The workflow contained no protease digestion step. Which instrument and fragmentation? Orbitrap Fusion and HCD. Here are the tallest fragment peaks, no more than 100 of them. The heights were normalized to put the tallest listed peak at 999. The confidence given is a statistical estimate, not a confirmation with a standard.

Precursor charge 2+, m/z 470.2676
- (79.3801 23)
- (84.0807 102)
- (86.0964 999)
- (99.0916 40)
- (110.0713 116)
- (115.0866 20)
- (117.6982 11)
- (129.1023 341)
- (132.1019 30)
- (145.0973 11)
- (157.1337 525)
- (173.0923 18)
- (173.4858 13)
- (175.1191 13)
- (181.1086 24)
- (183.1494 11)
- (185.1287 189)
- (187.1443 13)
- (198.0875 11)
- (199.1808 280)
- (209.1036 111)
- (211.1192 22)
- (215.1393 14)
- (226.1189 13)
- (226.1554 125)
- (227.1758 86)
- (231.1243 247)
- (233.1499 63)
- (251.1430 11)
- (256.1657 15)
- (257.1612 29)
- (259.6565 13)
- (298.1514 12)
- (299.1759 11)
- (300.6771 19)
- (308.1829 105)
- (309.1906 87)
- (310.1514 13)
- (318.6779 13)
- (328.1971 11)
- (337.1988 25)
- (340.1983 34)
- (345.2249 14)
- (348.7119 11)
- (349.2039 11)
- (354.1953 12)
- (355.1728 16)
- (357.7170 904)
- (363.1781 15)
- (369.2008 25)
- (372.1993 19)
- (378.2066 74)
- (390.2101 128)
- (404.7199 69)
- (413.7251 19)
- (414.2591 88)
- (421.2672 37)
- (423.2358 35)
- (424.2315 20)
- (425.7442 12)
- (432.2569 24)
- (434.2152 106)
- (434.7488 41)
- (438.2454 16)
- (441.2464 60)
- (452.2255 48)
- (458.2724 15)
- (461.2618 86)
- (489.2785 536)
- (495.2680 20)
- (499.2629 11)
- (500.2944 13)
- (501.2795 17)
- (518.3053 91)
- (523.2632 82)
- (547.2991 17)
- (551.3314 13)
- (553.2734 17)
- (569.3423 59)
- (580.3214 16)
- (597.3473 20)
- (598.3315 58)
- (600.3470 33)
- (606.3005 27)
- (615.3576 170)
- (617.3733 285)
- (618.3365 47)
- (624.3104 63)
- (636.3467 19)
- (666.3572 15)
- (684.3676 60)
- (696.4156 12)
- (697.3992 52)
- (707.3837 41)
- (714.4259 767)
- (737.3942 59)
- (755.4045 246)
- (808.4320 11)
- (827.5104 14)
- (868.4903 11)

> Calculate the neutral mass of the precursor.
Result 938.521 Da; calc: (m/z − 1.00728) × 2.

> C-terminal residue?
Leucine or isoleucine, written L/I.

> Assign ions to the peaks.
84.08 immonium K-NH3, 86.10 immonium L/I, 110.07 immonium H, 132.10 y1, 157.13 a2, 185.13 b2, 215.14 y2-H2O, 233.15 y2, 256.17 b3, 310.15 internal HAT, 318.68 b6^2+, 337.20 internal KHA, 354.20 b7^2+, 369.20 y7-H2O^2+, 378.21 y7^2+, 404.72 b8^2+, 423.24 y4-H2O, 425.74 y8-H2O^2+, 434.75 y8^2+, 438.25 internal KHAT, 441.25 y4, 452.23 internal ADKH, 461.26 prec-H2O^2+, 551.33 y5-H2O, 569.34 y5, 618.34 b6-H2O, 636.35 b6, 666.36 y6-H2O, 684.37 y6, 707.38 b7, 737.39 y7-H2O, 755.40 y7, 808.43 b8, 868.49 y8

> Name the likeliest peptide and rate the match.
ALADKHATL
Conf.: 0.99

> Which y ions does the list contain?
y1, y2, y4, y5, y6, y7 and y8.

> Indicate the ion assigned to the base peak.
m/z 86.0964, ion immonium L/I, the immonium ion of leucine or isoleucine.

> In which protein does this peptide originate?
Metastasis-associated protein MTA1 (MTA1, Q13330), residues 57 to 65.

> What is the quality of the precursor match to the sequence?
Calculation gives m/z 470.2665, hence an error of +2.3 ppm.